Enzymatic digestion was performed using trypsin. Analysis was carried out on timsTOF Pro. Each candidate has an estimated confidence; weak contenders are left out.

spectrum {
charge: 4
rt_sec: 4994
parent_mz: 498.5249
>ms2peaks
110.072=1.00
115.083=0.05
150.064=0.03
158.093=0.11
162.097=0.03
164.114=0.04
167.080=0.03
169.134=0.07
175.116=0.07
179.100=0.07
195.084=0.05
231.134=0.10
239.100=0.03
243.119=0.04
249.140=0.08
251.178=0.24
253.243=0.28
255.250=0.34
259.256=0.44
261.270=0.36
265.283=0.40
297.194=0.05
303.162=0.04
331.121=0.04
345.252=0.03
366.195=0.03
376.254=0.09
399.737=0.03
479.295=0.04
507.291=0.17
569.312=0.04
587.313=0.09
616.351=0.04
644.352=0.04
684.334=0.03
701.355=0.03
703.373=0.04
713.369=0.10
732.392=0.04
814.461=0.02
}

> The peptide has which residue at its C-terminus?
Arginine, written R.

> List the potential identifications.
[TMTpro]-AMHSLPHVINPVESR
Est. probability: 99%

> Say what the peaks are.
{"Imm-H": 110.072, "y1-NH3": 158.093, "y1": 175.116, "b4++": 366.195, "b1": 376.254, "a2": 479.295, "b2": 507.291, "y5": 587.313, "a3": 616.351, "b3": 644.352, "y6-NH3": 684.334, "y6": 701.355, "b4-H2O": 713.369}